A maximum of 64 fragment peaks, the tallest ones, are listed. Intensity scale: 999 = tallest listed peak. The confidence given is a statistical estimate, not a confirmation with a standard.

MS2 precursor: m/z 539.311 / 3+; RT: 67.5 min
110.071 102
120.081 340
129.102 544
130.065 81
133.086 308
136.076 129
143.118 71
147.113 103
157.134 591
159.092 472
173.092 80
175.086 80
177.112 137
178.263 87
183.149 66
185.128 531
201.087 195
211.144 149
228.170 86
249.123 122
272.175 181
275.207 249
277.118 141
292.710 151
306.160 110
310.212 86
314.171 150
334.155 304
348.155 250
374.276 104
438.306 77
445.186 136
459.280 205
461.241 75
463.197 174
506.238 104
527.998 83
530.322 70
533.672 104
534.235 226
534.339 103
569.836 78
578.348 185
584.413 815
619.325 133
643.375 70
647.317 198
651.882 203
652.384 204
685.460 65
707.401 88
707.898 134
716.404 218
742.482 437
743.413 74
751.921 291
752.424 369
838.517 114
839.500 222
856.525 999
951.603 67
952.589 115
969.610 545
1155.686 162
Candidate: IAEFWINGTPLVKK (0.99)
PTMs: none | Elemental formula: C78H122N18O19 | Calculated monoisotopic mass: 1614.9134 Da | Explained intensity: 85% | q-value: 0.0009 | Protein match: Serum amyloid P-component (APCS, P02743) | Taxon: Homo sapiens | Order not fixed by the main ion series: P10-L11
Fragment annotation: {"147.11": "y1", "275.21": "y2", "374.28": "y3", "584.41": "y5", "292.71": "y5 2+", "685.46": "y6", "742.48": "y7", "856.53": "y8", "969.61": "y9", "1155.69": "y10", "578.35": "y10 2+", "651.88": "y11 2+", "716.40": "y12 2+", "751.92": "y13 2+", "185.13": "b2", "314.17": "b3", "461.24": "b4", "647.32": "b5", "129.10": "y1-H2O", "838.52": "y8-H2O", "839.50": "y8-NH3", "951.60": "y9-H2O", "952.59": "y9-NH3", "569.84": "y10-NH3 2+", "707.40": "y12-H2O 2+", "743.41": "y13-NH3 2+", "157.13": "a2", "619.33": "a5", "173.09": "internal AE-CO", "183.15": "internal PL-CO", "201.09": "internal AE", "211.14": "internal PL", "228.17": "internal VK", "249.12": "internal EF-CO", "277.12": "internal EF", "306.16": "internal FW-CO", "310.21": "internal PLV", "334.16": "internal FW", "348.16": "internal AEF", "438.31": "internal PLVK", "445.19": "internal EFW-H2O", "463.20": "internal EFW", "534.24": "internal AEFW", "120.08": "imm(F)", "159.09": "imm(W)", "652.38": "y11 2+ isotope", "707.90": "y12-H2O 2+ isotope", "752.42": "y13 2+ isotope"}

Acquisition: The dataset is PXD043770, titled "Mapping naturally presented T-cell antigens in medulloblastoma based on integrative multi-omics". The sample was obtained from Homo sapiens. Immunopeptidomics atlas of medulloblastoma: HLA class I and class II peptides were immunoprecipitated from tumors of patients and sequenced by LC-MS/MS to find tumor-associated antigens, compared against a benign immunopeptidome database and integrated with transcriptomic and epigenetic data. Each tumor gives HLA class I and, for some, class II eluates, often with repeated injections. Sample details: material: brain tumor tissue; clinical group: medulloblastoma; extract: HLA class II immunoprecipitation (Tü39 and L243). There was no protease digestion in this experiment. Peptides were fragmented with HCD and the spectra were recorded on Orbitrap Fusion Lumos.